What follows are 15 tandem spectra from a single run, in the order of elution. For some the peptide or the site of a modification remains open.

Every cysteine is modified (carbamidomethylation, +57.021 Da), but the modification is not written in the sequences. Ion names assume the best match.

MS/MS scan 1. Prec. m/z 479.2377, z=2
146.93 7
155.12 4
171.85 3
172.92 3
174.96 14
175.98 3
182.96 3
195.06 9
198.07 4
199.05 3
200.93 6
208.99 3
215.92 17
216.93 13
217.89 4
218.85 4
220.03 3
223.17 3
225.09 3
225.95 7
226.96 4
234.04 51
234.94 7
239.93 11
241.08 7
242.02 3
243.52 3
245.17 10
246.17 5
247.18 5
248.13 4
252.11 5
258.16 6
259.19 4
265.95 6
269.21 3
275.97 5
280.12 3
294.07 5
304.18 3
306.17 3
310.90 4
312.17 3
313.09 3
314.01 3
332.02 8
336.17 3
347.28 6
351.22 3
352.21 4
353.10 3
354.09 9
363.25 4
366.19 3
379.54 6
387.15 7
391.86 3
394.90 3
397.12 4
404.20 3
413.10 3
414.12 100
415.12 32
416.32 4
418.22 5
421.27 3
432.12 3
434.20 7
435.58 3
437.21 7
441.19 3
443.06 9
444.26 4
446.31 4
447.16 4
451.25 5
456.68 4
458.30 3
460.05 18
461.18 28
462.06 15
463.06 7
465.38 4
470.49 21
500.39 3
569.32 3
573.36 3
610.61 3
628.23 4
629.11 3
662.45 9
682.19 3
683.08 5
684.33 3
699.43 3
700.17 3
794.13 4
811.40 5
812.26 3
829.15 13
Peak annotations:
y1: 174.96
y3: 387.15
b4: 443.06
y4: 458.30
p-H2O²⁺: 470.49
Candidate sequences:
  EALEGADPR	0.40

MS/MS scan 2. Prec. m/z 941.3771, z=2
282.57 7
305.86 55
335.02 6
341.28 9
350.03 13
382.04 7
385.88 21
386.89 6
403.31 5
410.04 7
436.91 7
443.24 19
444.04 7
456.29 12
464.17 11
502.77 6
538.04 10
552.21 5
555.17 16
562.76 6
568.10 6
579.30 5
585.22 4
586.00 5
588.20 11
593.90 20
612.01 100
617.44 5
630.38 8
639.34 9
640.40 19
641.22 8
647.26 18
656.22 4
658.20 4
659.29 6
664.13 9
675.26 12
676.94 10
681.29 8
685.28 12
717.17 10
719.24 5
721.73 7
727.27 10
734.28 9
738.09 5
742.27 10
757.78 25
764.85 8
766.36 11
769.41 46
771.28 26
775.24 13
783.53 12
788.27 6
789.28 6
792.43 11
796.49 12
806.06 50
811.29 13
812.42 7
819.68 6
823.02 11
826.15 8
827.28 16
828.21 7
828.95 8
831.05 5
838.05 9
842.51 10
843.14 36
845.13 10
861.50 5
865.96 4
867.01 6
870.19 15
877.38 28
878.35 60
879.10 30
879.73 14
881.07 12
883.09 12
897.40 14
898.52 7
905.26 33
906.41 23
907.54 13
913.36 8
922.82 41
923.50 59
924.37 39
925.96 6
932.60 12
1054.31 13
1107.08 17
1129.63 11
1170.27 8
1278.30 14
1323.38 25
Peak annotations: none made
Candidate sequences: unassigned

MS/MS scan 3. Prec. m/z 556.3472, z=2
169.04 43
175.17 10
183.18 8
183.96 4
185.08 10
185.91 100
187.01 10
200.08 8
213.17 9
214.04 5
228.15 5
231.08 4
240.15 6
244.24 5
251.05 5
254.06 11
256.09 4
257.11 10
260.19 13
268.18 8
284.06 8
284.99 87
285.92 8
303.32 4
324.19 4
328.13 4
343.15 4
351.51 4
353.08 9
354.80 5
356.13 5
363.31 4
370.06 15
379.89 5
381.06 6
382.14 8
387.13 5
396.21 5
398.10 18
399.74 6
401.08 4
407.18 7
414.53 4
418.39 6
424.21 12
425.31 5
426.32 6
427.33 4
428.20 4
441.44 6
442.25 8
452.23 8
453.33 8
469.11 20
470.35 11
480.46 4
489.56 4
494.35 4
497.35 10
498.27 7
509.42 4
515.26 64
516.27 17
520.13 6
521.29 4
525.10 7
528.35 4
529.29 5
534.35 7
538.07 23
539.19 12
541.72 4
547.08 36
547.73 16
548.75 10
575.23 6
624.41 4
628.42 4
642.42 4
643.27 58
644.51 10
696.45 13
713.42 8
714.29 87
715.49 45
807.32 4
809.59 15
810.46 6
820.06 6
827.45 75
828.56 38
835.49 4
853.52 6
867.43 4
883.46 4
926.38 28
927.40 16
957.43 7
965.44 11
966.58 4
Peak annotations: none made
Candidate sequences: no confident match

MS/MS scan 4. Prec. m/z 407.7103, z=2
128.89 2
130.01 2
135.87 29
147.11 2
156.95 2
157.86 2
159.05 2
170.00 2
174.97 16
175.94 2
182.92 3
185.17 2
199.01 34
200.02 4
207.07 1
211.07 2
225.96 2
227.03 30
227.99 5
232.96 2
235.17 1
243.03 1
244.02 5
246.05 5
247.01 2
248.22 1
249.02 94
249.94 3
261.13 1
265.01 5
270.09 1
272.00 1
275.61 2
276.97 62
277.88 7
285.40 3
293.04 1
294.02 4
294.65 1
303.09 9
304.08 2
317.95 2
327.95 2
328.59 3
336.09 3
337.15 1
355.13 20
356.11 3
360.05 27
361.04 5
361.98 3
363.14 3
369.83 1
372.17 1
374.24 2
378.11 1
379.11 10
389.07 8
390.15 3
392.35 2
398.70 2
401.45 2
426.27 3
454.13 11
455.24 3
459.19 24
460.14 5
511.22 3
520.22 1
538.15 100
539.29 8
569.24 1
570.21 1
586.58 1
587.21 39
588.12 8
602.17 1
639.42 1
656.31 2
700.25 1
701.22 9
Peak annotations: none made
Candidate sequences: unidentified

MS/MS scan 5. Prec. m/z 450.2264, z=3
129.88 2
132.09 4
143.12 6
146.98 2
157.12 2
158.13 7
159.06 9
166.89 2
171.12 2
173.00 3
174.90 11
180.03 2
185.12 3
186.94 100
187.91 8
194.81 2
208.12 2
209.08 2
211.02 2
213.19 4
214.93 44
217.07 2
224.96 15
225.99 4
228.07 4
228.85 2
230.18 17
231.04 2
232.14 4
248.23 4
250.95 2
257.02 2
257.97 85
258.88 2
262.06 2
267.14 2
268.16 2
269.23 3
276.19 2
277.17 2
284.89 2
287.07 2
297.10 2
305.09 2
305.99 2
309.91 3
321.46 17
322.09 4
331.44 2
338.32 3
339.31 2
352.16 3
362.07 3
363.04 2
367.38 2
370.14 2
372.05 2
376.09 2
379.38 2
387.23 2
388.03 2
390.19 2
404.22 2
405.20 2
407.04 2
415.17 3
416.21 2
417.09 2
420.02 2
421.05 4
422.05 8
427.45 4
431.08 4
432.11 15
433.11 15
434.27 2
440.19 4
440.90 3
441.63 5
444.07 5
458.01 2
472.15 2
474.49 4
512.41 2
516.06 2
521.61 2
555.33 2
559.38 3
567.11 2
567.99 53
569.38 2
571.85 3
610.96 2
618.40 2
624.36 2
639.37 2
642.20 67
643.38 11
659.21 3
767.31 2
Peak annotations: none made
Candidate sequences: unassigned

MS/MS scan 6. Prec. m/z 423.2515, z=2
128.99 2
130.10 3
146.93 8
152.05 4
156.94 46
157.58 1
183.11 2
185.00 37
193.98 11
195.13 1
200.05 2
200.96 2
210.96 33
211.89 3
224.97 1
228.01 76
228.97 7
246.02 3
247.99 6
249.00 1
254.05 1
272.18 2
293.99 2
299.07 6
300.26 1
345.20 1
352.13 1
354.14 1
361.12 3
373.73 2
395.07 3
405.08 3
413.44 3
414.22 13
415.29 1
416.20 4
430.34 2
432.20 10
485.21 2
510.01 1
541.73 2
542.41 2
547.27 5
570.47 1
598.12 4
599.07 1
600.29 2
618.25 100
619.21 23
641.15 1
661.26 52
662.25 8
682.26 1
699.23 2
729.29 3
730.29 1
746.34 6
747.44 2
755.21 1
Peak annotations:
y1-H2O: 128.99
y1: 146.93
a2: 200.05
b2-NH3: 210.96
b2: 228.01
y2: 247.99
y3: 361.12
y6²⁺: 373.73
y4: 432.20
b5: 598.12
b5 iso1: 599.07
y5-H2O: 600.29
y5: 618.25
y5 iso1: 619.21
b6: 699.23
y6-NH3: 729.29
y6-NH3 iso1: 730.29
y6: 746.34
y6 iso1: 747.44
Candidate sequences:
  VQWALTK	0.90

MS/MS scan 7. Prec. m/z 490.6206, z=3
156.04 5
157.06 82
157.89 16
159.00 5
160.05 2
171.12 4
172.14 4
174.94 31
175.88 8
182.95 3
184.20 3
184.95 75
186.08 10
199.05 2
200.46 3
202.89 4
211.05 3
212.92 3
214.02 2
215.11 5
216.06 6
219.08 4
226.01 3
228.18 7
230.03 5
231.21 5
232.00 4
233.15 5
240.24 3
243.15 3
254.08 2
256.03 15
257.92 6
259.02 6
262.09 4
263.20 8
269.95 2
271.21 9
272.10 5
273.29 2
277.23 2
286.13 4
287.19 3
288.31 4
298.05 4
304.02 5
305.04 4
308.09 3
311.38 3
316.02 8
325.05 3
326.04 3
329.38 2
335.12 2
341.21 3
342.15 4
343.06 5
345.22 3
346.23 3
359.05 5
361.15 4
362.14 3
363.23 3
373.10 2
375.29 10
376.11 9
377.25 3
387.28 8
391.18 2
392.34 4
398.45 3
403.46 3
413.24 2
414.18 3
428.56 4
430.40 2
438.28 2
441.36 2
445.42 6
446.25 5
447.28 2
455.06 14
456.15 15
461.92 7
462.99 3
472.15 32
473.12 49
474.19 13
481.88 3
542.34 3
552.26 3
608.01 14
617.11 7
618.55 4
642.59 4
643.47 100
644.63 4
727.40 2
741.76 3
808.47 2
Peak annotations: none made
Candidate sequences: no reliable match

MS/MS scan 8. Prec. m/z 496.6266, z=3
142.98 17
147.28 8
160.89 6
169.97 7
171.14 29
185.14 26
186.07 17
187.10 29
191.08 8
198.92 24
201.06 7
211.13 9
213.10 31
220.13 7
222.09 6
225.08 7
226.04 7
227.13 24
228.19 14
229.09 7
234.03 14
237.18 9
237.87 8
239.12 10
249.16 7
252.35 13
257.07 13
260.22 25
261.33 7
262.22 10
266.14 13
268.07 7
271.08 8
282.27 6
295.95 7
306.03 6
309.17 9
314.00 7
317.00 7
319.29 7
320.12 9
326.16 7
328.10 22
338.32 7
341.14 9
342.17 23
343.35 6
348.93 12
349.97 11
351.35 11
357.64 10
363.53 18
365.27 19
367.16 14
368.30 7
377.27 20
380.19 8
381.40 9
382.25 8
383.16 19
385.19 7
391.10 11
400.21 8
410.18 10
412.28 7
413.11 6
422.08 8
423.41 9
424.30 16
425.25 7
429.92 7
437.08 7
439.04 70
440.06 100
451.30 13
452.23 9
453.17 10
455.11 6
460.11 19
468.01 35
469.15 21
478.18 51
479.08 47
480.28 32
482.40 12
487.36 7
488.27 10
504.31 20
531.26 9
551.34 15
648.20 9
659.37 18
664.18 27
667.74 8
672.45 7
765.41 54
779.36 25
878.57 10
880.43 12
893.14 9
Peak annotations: none made
Candidate sequences: unknown

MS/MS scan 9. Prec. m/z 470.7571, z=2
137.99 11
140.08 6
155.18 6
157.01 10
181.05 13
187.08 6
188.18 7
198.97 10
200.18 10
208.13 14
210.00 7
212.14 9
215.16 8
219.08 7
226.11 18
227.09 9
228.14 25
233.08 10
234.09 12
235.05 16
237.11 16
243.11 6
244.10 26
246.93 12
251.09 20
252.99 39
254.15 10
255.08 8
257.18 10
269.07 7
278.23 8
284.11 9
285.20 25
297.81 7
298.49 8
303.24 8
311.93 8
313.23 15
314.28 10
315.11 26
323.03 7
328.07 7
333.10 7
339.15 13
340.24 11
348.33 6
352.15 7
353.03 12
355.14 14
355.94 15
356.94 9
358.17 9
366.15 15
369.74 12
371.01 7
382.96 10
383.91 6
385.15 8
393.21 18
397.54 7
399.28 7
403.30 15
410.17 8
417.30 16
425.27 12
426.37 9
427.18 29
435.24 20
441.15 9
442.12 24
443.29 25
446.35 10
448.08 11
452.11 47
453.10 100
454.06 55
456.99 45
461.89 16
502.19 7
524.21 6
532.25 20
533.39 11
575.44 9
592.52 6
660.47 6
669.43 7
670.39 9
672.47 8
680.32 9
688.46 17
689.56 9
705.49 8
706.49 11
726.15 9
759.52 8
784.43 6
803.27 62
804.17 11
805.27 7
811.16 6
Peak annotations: none made
Candidate sequences: unknown

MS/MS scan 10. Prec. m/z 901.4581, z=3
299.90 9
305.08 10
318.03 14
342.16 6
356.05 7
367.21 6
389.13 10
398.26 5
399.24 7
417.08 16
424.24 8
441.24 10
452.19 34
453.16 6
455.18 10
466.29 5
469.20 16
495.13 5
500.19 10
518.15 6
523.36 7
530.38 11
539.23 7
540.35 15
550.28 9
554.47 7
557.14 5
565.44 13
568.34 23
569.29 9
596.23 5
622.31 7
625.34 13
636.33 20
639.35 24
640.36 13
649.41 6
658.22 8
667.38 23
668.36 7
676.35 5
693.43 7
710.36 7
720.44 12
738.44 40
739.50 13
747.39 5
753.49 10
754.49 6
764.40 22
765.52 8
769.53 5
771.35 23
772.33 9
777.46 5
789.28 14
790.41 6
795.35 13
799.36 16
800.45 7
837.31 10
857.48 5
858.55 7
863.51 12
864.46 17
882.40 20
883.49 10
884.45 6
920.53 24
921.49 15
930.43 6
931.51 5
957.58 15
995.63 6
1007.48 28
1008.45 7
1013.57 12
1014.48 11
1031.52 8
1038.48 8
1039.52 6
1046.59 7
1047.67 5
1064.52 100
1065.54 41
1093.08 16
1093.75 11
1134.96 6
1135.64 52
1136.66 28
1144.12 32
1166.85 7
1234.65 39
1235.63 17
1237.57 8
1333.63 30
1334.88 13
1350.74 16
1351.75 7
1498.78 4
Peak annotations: none made
Candidate sequences: no confident match

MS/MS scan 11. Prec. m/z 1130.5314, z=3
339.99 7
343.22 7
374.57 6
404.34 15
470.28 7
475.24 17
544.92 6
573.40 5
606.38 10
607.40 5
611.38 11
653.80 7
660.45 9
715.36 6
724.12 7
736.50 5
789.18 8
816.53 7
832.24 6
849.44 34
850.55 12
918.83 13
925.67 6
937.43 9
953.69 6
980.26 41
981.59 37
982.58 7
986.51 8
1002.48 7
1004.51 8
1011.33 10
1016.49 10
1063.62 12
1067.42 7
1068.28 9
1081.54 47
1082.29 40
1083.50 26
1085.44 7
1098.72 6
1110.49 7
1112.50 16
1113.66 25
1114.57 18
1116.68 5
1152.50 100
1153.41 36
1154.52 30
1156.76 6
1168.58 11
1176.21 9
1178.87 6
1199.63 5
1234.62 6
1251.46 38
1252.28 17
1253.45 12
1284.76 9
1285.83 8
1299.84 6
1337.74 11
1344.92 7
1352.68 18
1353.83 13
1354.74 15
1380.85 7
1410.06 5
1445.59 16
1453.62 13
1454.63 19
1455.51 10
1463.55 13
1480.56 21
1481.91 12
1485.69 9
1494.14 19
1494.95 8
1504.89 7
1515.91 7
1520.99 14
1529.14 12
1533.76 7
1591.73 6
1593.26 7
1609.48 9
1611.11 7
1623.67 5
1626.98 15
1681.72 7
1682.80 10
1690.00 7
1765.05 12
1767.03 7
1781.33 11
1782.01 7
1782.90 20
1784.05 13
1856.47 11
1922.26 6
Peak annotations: none made
Candidate sequences: no confident match

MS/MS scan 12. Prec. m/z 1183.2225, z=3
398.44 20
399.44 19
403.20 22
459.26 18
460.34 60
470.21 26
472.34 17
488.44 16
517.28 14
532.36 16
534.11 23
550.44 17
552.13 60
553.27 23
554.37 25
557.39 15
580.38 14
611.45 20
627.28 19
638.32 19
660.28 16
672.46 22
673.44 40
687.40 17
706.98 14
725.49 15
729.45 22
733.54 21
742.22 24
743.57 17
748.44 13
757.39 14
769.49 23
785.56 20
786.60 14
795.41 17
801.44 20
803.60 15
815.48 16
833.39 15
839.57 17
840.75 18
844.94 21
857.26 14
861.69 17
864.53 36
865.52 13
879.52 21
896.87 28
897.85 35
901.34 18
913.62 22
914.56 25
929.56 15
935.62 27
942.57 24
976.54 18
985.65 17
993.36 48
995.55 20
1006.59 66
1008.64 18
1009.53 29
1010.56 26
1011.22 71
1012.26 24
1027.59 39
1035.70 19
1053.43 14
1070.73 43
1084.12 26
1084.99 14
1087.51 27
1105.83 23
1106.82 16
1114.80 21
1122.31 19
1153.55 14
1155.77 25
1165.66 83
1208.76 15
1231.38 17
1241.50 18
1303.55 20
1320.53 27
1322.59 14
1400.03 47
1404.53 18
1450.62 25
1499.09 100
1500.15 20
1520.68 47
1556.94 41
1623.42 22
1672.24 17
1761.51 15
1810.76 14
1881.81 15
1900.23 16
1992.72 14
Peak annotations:
b5-H2O: 534.11
b5: 552.13
b5 iso1: 553.27
y6: 733.54
y21³⁺: 743.57
y7: 864.53
y7 iso1: 865.52
y8: 935.62
b9-H2O: 993.36
y9 or y19²⁺: 1006.59
b9: 1011.22
b9 iso1: 1012.26
y10-H2O: 1087.51
y21²⁺: 1114.80
b21²⁺: 1122.31
b12-NH3: 1303.55
b12: 1320.53
y26²⁺: 1400.03
b13-NH3: 1404.53
y27²⁺: 1450.62
y28²⁺: 1499.09
y14: 1520.68
y31²⁺: 1672.24
Candidate sequences:
  M[Oxidation]GTMDPTFNPVITDDSAAFSEQAVAAMEKELSK	0.70
  MGTM[Oxidation]DPTFNPVITDDSAAFSEQAVAAMEKELSK	0.20

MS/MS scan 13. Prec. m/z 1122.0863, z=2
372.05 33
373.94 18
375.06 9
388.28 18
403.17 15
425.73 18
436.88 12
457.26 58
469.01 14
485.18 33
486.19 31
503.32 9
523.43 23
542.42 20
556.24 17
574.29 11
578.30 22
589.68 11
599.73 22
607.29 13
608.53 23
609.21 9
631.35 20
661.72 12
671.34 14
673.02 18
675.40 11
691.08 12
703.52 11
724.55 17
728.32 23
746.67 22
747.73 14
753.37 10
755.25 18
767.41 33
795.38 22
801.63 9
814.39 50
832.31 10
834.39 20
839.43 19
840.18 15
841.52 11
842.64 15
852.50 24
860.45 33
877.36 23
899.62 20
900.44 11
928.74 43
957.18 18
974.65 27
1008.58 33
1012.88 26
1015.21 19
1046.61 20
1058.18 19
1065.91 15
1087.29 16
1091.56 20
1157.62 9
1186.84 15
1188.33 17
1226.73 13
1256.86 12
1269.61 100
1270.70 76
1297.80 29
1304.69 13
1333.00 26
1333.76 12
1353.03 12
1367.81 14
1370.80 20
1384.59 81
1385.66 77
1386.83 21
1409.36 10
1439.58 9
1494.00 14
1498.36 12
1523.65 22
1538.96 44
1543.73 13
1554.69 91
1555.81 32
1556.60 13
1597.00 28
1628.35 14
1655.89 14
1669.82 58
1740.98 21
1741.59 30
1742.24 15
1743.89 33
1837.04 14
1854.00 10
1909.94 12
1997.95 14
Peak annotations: none made
Candidate sequences: unidentified

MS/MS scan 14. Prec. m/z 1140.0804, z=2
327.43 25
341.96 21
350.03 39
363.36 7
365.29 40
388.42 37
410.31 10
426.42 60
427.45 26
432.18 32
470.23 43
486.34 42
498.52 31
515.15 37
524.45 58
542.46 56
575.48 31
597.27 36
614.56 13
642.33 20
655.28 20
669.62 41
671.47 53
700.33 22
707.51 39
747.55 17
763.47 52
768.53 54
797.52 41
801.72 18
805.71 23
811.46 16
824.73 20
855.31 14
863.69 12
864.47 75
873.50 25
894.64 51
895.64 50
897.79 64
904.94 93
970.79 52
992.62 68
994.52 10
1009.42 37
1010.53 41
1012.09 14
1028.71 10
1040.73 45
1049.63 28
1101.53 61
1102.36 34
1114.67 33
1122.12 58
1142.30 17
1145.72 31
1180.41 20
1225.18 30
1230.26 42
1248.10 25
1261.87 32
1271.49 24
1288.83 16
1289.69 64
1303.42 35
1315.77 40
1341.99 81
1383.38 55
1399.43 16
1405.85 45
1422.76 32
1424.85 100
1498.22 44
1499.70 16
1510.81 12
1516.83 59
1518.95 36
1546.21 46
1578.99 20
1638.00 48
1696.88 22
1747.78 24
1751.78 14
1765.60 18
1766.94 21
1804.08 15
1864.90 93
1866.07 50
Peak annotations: none made
Candidate sequences: not identified

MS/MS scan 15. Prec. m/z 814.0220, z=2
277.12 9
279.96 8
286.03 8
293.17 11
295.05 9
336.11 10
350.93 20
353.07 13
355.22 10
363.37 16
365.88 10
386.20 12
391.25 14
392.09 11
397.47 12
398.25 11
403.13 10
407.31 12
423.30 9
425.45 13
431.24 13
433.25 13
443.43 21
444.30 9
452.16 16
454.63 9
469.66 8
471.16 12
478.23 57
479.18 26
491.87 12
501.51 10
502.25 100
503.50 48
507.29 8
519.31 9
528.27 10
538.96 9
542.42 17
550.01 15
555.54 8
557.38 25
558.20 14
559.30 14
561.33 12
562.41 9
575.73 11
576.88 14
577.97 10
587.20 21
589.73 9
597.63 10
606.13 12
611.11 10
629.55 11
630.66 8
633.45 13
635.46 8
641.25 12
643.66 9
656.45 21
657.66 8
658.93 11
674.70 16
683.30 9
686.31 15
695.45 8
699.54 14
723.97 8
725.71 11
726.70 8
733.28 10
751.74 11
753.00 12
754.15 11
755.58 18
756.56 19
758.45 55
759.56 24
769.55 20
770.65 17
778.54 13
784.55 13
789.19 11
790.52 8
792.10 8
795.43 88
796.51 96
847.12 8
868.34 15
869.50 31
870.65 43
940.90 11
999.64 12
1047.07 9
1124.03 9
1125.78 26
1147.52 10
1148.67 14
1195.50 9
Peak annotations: none made
Candidate sequences: unassigned

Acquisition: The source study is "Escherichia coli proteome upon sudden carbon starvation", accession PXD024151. The sample under study is from Escherichia coli. The study compares the proteome of Escherichia coli in exponential growth in LB with cells that were suddenly shifted to carbon-free M9 salts for 4 hours. Each condition has two biological replicates, analysed label-free. Recorded for this sample: material: cells. The protease here was trypsin. Fragmentation by CID; spectra measured on LTQ Orbitrap Elite. Fragments were measured at unit resolution, so match them within 0.5 m/z.